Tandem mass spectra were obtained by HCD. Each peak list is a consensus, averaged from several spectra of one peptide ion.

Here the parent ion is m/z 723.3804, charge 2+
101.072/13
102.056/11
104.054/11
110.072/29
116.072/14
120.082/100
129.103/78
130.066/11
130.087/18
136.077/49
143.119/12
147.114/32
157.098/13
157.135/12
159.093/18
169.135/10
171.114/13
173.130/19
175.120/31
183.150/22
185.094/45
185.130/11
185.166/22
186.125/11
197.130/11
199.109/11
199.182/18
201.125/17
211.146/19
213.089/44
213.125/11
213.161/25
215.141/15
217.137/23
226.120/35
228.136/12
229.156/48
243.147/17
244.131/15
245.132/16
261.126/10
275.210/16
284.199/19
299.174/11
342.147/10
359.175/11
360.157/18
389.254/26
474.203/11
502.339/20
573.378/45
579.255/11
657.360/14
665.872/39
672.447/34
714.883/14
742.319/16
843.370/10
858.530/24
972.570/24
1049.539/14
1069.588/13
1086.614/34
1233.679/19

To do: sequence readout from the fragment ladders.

Given a precursor m/z of 723.3804 and a charge of 2+, the neutral mass equals 1444.746 Da.

With water plus a proton (19.018) as the starting point, the y ladder from the C-terminus reads:
y1 147.114: +128.096 = K
y2 275.210: +128.096 = K
y3 389.254: +114.044 = N
y4 502.339: +113.085 = L/I
y5 573.378: +71.039 = A
y6 672.447: +99.069 = V
y7 858.530: +186.083 = W
y8 972.570: +114.040 = N
y9 1086.614: +114.044 = N
y10 1233.679: +147.065 = F
Subtract the last y ion from the whole peptide (MH+): 212.07 = a gap that could be D + P

b ladder, starting at 1.007 for a proton, read from the N-terminus:
b2 213.089: +212.082 = a gap that could be D + P
b3 360.157: +147.068 = F
b4 474.203: +114.046 = N

Partial sequence: [gap 212.082]FNNWVALNKK. L = Leu or Ile.

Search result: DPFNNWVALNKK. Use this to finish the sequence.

212.082 = DP (calculated 212.080)
Whole peptide: calculated 1444.746 Da, measured 1444.746.

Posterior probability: 99%
Peak assignments:
imm. F: 120.082
y1-H2O+: 129.103
a2+: 185.094
y5+: 573.378
b2+: 213.089
y11++: 665.872
y9+: 1086.614
y6+: 672.447
y1+: 147.114
y3+: 389.254
y8+: 972.570
y7+: 858.530
internal PF-CO: 217.137
y4+: 502.339
y10+: 1233.679
internal VAL: 284.199
b3+: 360.157
imm. W: 159.093
y1-NH3+: 130.087
internal NK: 243.147
internal PF: 245.132
y2+: 275.210
y11-NH3++: 657.360
internal VA: 171.114
y9-NH3+: 1069.588
internal VA-CO: 143.119
internal AL-CO: 157.135
internal LN: 228.136
internal PFN: 359.175
b4+: 474.203
internal ALN: 299.174
internal AL: 185.130
b3-H2O+: 342.147